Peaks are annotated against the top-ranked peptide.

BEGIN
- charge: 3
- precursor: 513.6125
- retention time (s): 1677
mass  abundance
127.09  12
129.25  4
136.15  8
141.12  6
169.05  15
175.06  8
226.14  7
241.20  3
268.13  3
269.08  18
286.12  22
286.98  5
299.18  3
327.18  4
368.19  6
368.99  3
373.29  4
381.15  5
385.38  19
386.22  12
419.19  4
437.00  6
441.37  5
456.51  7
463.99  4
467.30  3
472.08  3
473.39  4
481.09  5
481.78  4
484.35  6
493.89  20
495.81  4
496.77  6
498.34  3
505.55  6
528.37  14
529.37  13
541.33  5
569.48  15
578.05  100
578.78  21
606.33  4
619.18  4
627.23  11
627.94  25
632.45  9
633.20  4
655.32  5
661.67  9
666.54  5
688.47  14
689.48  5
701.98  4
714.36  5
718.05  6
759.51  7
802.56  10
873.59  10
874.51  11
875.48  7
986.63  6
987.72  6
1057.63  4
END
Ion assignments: {"y1": 175.06, "b2-NH3": 269.08, "b2": 286.12, "b3": 385.38, "y8++": 493.89, "y4": 528.37, "y10++": 578.05, "y11++": 627.23, "b6": 666.54, "y5": 688.47, "y5 M+1": 689.48, "y6": 759.51, "y7": 873.59, "y8": 986.63, "y9": 1057.63}
Best hit: (carb)-NKVPALNAC(cam)PQKR (medium); alternatively NK(carb)VPALNAC(cam)PQKR (very low)
Same sequence; the site is what is uncertain.
Source protein: Small ribosomal subunit protein uS12 (rpsL, A9W4P6)
Position in protein: 19-31
Species: Methylorubrum extorquens
Precursor neutral mass: 1537.816 Da

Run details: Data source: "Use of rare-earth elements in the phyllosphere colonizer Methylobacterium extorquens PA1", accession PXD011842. The material is from Methylorubrum extorquens PA1. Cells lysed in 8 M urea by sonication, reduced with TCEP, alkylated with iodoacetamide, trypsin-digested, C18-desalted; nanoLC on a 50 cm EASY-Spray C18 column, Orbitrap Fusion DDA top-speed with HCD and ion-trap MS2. Experimental condition: strain: PA1; material: bacterial cells. enzyme=trypsin. Instrument = Orbitrap Fusion; fragmentation = HCD. Expect fragment mass errors of up to 0.5 m/z.